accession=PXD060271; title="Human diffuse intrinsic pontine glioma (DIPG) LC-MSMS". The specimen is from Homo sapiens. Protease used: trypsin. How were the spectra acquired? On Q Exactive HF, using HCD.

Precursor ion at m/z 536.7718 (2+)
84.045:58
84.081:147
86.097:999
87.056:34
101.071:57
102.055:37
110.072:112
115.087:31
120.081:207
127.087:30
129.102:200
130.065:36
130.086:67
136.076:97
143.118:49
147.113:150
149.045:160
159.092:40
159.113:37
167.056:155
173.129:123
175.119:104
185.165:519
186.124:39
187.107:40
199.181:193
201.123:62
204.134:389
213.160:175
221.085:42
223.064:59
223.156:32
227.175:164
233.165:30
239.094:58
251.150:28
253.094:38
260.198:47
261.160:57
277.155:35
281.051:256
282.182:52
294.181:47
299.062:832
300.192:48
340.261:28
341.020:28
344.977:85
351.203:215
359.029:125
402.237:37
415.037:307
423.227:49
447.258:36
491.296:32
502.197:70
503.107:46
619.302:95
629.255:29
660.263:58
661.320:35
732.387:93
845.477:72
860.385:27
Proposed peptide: LVSLGTC[Trioxidation]FGK
Chance of being right: 0.90
Modifications: trioxidation on C7
Calculated mass: 1071.5270 Da
Mass error: +1.9 ppm
Explained intensity: 45%
Cleavages seen: 7 of 9
Precursor neutral mass: 1071.529 Da
What each peak is: 86.10 immonium L/I, 185.17 a2, 204.13 y2, 351.20 y3, 120.08 immonium F, 129.10 y1-H2O, 213.16 b2, 147.11 y1, 84.08 immonium K-NH3, 502.20 y4, 130.09 y1-NH3, 660.26 y6, 282.18 b3-H2O, 300.19 b3, 187.11 y2-NH3, 186.12 y2-H2O, 860.39 y8